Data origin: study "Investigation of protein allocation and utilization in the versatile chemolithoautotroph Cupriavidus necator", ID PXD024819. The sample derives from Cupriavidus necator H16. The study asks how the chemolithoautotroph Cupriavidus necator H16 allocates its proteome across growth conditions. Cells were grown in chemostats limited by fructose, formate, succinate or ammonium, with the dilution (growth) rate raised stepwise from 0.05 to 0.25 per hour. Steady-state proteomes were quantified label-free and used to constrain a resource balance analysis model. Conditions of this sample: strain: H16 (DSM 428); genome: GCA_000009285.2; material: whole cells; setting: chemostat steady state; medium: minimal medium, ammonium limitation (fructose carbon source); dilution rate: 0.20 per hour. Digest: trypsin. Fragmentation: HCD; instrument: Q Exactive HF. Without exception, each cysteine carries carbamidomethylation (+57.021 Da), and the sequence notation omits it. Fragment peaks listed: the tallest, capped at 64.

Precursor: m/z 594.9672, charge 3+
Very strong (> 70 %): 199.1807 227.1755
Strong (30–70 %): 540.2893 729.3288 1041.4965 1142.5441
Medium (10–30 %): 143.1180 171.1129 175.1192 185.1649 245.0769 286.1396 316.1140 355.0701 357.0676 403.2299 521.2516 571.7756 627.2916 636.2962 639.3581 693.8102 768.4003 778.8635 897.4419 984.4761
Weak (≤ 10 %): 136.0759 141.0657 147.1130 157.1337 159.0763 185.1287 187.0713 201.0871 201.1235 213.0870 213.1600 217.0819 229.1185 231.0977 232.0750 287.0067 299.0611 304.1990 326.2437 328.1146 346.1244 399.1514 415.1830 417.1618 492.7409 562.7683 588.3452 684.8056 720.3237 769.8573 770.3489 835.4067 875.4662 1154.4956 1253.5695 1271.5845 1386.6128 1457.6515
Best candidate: ILVADETGSEEVHVER (very high)
Mods: none; Formula: C75H123N21O29; Calculated monoisotopic mass: 1781.8796 Da; Explained intensity: 90%; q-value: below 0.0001; Source protein: DUF2314 domain-containing protein (H16_A3557, Q0K5V5); Protein positions: 52-67; Measured neutral mass: 1781.880 Da
Marked peaks: 141.07 = internal TG-H2O | 143.12 = internal VA-CO | 159.08 = internal TG | 171.11 = internal VA | 175.12 = y1 | 185.16 = internal LV-CO | 187.07 = internal AD | 199.18 = a2 | 201.12 = internal EV-CO | 213.09 = internal ET-H2O | 213.16 = internal LV | 217.08 = internal SE | 227.18 = b2 | 229.12 = internal EV | 231.10 = internal ET | 245.08 = internal DE | 286.14 = internal VAD | 316.11 = internal ADE | 326.24 = b3 | 328.11 = internal DET-H2O | 346.12 = internal DET | 403.23 = y3 | 415.18 = internal VADE | 417.16 = internal ADET | 492.74 = y8 2+ | 521.25 = y9 2+ | 540.29 = y4 | 562.77 = y10-H2O 2+ | 571.78 = y10 2+ | 627.29 = y11-H2O 2+ | 636.30 = y11 2+ | 639.36 = y5 | 684.81 = y12-H2O 2+ | 693.81 = y12 2+ | 720.32 = y13-H2O 2+ | 729.33 = y13 2+ | 768.40 = y6 | 769.86 = y14-H2O 2+ | 770.35 = y14-NH3 2+ | 778.86 = y14 2+ | 835.41 = y15 2+ | 897.44 = y7 | 984.48 = y8 | 1041.50 = y9 | 1142.54 = y10 | 1253.57 = y11-H2O | 1271.58 = y11 | 1386.61 = y12 | 1457.65 = y13